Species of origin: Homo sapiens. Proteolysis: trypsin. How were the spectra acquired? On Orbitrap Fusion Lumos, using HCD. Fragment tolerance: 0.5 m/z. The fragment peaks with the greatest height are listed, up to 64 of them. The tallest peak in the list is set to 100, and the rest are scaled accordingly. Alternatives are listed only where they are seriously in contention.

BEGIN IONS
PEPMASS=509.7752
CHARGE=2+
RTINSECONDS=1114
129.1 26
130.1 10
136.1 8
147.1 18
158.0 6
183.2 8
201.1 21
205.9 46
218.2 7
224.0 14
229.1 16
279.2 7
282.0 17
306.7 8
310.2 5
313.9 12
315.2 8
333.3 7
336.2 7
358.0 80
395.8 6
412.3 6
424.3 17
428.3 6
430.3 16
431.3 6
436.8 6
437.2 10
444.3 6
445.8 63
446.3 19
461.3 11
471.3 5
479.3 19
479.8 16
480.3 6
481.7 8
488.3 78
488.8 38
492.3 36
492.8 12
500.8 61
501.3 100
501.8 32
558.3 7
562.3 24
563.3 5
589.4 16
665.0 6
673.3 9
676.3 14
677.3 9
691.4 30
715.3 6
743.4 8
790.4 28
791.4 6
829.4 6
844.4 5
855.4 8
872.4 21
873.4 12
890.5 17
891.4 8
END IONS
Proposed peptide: [Carbamyl]-NFRKPGEK, probability 0.85
Modified residues: carbamylation on the N-terminus | Formula: C44H71N15O13 | Precursor error: +0.3 ppm | Intensity explained: 27% | Source protein: Non-POU domain-containing octamer-binding protein (NONO, Q15233) | Position in protein: 61-68 | Protein's organism: Homo sapiens
Identified fragments: y1 at 147.1, y3 at 333.3, y4 at 430.3, y5 at 558.3, y6 2+ at 358.0, b1 at 158.0, b3 at 461.3, b4 at 589.4, b6 at 743.4, b7 at 872.4, y1-H2O at 129.1, y3-H2O at 315.2, y4-H2O at 412.3, b3-NH3 at 444.3, b7-NH3 at 855.4, precursor-H2O 2+ at 500.8, b7 13C at 873.4